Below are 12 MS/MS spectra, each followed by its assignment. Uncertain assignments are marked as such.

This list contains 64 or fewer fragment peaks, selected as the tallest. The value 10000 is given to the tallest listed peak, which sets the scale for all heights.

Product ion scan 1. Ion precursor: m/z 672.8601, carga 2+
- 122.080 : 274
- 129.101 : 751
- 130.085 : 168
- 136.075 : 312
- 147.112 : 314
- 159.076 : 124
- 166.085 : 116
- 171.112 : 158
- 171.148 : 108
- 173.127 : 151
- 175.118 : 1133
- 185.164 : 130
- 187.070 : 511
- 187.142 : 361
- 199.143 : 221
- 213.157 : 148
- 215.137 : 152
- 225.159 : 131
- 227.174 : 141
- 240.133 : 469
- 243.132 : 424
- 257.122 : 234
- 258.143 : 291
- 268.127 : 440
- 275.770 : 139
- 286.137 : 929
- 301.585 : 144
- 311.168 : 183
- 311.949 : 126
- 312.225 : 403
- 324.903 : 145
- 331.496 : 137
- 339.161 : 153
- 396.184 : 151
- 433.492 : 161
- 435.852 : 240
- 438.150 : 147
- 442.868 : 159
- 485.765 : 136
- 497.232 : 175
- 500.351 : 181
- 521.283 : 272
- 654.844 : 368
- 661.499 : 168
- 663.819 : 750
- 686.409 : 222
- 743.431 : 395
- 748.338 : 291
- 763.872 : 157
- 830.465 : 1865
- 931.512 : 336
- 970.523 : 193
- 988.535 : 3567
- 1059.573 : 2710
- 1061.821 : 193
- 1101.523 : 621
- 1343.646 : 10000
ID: EGVAGTSGGEVLLR [firm, 99%]
Peak identities: 175.118 [y1]; 500.351 [y4]; 686.409 [y6]; 743.431 [y7]; 830.465 [y8]; 931.512 [y9]; 988.535 [y10]; 1059.573 [y11]; 187.070 [b2]; 286.137 [b3]; 970.523 [y10-18]; 485.765 [y10-18^2+]; 521.283 [y11-18^2+]; 268.127 [b3-18]; 339.161 [b4-18]; 396.184 [b5-18]; 497.232 [b6-18]; 159.076 [a2]; 258.143 [a3]; 171.112 [internal VA]; 185.164 [internal VL-28]; 213.157 [internal VL]; 227.174 [internal LL]

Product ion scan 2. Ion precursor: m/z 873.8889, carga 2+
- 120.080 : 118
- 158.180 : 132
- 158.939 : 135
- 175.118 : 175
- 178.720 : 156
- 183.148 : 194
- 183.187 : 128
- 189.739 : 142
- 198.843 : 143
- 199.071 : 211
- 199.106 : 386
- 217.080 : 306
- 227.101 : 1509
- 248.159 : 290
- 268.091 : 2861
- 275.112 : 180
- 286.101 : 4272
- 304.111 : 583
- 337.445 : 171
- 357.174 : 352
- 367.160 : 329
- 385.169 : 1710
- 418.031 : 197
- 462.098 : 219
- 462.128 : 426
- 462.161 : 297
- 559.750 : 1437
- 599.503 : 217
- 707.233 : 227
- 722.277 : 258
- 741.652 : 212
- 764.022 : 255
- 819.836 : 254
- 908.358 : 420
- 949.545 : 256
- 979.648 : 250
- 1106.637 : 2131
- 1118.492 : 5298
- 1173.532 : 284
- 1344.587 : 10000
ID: DTSVPEPIWDDEDTK [firm, 99%]
Peak identities: 248.159 [y2]; 722.277 [y6]; 908.358 [y7]; 1118.492 [y9]; 559.750 [y9^2+]; 1344.587 [y11]; 217.080 [b2]; 304.111 [b3]; 199.071 [b2-18]; 286.101 [b3-18]; 385.169 [b4-18]; 199.106 [internal PE-28]; 227.101 [internal PE]

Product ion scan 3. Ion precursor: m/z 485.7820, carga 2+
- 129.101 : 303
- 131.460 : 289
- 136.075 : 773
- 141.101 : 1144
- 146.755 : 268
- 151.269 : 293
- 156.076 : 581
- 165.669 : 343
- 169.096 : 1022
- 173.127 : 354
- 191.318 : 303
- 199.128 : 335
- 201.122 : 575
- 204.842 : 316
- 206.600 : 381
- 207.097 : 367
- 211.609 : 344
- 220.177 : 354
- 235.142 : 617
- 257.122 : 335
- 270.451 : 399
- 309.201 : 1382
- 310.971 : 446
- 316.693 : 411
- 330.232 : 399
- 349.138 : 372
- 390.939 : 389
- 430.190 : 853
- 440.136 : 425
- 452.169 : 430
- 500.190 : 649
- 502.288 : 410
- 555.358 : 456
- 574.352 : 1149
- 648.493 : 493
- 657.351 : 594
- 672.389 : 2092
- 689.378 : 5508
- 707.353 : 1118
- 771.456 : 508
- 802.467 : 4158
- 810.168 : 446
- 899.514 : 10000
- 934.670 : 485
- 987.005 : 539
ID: APIDSNLLK [firm, 98%]
Peak identities: 574.352 [y5]; 689.378 [y6]; 802.467 [y7]; 899.514 [y8]; 169.096 [b2]; 129.101 [y1-18]; 141.101 [a2]; 430.190 [internal IDSN]

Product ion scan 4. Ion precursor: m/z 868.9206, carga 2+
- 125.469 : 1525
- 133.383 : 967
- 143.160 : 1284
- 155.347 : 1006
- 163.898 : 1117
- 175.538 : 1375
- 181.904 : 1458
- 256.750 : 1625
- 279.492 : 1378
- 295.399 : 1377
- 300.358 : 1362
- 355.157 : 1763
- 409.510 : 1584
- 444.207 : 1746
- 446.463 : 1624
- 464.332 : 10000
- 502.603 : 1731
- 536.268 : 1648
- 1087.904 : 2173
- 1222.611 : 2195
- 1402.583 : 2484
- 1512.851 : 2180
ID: (+42.01)-ATTGAAATTEIGNPEYK [tentative, 60%]
Peak identities: 536.268 [y4]; 1222.611 [y11]; 444.207 [b5]; 355.157 [b4-18]

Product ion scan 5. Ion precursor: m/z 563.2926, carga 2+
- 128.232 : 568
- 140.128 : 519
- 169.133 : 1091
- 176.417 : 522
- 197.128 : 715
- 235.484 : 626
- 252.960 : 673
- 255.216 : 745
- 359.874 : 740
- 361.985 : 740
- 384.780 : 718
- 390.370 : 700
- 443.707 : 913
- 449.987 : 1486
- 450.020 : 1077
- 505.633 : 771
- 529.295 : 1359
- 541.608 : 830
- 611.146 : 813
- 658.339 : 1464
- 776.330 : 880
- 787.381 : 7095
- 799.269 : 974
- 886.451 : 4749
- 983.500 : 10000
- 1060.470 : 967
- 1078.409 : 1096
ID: AAPVEEPVGEK [firm, 99%]
Peak identities: 529.295 [y5]; 658.339 [y6]; 787.381 [y7]; 886.451 [y8]; 983.500 [y9]; 169.133 [internal PV-28]; 197.128 [internal PV]

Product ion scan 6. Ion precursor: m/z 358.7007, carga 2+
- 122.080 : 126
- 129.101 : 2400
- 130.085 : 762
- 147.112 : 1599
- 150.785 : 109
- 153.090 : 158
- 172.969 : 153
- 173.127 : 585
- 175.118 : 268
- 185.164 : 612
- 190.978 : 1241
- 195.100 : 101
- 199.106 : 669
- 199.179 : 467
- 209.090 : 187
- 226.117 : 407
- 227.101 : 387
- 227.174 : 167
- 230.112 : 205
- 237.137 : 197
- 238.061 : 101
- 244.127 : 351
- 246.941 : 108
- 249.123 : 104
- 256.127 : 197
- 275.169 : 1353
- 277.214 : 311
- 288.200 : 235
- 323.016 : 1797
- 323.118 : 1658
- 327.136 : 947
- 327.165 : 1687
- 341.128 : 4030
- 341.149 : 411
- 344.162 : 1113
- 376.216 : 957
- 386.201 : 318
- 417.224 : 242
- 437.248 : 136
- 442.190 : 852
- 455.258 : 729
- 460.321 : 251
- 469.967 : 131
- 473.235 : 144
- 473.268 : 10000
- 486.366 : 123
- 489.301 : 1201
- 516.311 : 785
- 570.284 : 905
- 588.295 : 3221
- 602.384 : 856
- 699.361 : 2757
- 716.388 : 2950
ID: KDPTGAK [firm, 99%]
Peak identities: 147.112 [y1]; 275.169 [y3]; 376.216 [y4]; 473.268 [y5]; 237.137 [y5^2+]; 588.295 [y6]; 244.127 [b2]; 570.284 [b6]; 129.101 [y1-18]; 130.085 [y1-17]; 455.258 [y5-18]; 226.117 [b2-18]; 227.101 [b2-17]; 716.388 [precursor]; 199.106 [internal PT]; 230.112 [internal TGA]; 256.127 [internal PTG]; 327.165 [internal PTGA]

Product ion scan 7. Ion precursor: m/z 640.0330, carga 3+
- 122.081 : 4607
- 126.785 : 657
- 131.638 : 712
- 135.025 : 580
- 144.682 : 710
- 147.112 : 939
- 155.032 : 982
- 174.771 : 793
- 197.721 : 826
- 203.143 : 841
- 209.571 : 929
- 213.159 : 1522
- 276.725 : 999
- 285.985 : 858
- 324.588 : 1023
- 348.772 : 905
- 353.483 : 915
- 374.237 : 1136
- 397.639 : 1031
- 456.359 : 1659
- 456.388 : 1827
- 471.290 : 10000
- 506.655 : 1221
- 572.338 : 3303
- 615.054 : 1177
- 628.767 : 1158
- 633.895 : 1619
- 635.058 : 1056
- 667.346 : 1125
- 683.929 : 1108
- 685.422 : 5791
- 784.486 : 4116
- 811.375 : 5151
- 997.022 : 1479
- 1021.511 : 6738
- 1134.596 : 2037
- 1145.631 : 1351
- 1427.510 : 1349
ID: VYTHFYPLLVLTPGGLK [firm, 99%]
Organism: Arabidopsis thaliana
Peak identities: 147.112 [y1]; 374.237 [y4]; 471.290 [y5]; 572.338 [y6]; 685.422 [y7]; 784.486 [y8]; 811.375 [b6]; 1021.511 [b8]; 1134.596 [b9]; 213.159 [internal LV]

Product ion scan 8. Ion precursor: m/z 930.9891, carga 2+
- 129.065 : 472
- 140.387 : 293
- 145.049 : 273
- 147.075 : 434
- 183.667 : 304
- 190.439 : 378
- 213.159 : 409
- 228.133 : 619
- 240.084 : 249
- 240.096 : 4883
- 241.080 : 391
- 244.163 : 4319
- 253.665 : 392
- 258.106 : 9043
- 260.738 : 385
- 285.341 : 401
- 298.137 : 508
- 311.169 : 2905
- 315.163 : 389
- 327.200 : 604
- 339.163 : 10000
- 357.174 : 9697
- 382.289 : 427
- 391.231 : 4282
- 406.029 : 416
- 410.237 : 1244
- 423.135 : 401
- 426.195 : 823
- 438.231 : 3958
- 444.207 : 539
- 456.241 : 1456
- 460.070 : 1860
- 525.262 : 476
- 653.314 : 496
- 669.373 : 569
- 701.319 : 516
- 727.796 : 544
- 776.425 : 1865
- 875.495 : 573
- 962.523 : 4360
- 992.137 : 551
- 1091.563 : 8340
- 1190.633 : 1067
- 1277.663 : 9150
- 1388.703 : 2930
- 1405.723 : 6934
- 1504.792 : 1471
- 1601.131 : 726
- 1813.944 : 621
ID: EQVVQSVESVNGTIFPK [firm, 99%]
Peak identities: 244.163 [y2]; 391.231 [y3]; 776.425 [y7]; 875.495 [y8]; 962.523 [y9]; 1091.563 [y10]; 1190.633 [y11]; 1277.663 [y12]; 1405.723 [y13]; 1504.792 [y14]; 258.106 [b2]; 357.174 [b3]; 456.241 [b4]; 1388.703 [y13-17]; 240.096 [b2-18]; 241.080 [b2-17]; 339.163 [b3-18]; 438.231 [b4-18]; 653.314 [b6-18]; 228.133 [internal QV]; 315.163 [internal VQS]; 327.200 [internal QVV]; 444.207 [internal QSVE]

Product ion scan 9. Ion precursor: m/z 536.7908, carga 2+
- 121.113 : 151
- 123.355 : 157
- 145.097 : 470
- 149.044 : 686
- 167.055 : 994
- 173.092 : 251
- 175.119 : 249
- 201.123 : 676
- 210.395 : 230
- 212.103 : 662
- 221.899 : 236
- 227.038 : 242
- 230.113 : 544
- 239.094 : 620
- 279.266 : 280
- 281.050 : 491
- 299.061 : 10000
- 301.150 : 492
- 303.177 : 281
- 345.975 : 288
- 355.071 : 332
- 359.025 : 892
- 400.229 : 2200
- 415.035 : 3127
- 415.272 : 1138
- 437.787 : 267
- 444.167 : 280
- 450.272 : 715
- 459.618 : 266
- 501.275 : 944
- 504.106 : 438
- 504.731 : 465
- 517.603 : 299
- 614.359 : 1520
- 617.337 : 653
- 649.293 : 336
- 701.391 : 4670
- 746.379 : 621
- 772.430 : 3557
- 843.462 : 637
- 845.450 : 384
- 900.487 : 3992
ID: ATGAASLTPQR [firm, 99%]
Peak identities: 175.119 [y1]; 303.177 [y2]; 400.229 [y3]; 501.275 [y4]; 614.359 [y5]; 701.391 [y6]; 772.430 [y7]; 843.462 [y8]; 900.487 [y9]; 173.092 [b2]; 230.113 [b3]; 301.150 [b4]; 212.103 [b3-18]; 145.097 [a2]; 201.123 [internal SL]

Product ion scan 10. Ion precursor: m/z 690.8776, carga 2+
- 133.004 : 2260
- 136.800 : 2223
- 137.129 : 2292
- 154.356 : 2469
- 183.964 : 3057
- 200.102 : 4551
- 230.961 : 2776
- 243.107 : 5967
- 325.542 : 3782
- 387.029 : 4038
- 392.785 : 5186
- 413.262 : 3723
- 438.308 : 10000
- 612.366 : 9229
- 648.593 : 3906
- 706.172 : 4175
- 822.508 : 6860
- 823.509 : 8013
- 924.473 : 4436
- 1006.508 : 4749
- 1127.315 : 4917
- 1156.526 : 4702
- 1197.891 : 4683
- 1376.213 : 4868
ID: NQTTNPLPVATPK [good, 90%]
Peak identities: 612.366 [y6]; 822.508 [y8]; 243.107 [b2]

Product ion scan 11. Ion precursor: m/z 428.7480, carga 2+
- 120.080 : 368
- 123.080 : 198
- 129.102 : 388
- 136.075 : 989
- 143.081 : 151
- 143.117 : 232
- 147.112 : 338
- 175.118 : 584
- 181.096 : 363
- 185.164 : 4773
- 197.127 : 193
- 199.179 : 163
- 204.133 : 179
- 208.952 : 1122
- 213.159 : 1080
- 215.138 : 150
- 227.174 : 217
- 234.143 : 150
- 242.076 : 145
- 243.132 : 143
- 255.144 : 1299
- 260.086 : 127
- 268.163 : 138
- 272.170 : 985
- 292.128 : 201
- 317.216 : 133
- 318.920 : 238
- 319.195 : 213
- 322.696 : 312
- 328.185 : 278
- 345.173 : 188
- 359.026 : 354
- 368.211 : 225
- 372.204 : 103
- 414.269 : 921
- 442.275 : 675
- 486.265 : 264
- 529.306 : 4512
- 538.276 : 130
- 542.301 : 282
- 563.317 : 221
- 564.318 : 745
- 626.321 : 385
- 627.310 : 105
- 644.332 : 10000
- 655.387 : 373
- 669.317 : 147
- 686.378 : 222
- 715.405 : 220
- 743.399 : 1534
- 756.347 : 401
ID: LVDSGIPR [firm, 99%]
Peak identities: 175.118 [y1]; 272.170 [y2]; 442.275 [y4]; 529.306 [y5]; 644.332 [y6]; 743.399 [y7]; 372.204 [y7^2+]; 213.159 [b2]; 328.185 [b3]; 255.144 [y2-17]; 626.321 [y6-18]; 627.310 [y6-17]; 185.164 [a2]; 242.076 [internal DSG-18]; 260.086 [internal DSG]; 268.163 [internal GIP]

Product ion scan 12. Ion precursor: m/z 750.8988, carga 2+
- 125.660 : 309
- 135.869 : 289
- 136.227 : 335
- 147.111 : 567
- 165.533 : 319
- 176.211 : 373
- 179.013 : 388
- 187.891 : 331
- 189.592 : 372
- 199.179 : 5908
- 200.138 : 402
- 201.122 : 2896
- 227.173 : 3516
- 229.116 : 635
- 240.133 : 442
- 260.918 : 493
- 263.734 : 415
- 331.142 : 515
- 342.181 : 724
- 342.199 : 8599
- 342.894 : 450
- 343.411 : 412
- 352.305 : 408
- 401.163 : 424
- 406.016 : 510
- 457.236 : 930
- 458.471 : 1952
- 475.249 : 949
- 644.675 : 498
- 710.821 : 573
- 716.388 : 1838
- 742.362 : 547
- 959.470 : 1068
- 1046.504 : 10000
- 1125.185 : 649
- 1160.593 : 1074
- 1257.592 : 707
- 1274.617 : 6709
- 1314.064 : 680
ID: ILDISNEIQEAQK [firm, 99%]
Peak identities: 147.111 [y1]; 475.249 [y4]; 716.388 [y6]; 959.470 [y8]; 1046.504 [y9]; 1274.617 [y11]; 227.173 [b2]; 342.199 [b3]; 457.236 [y4-18]; 1257.592 [y11-17]; 199.179 [a2]; 201.122 [internal IS]; 229.116 [internal LD]

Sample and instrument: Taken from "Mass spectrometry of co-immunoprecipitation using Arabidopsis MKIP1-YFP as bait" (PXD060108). Sample origin: Arabidopsis thaliana. Peptides were produced with trypsin as the protease. Instrument used: Q Exactive. Fragment m/z values are singly charged equivalents where a charge could be assigned, and as recorded otherwise.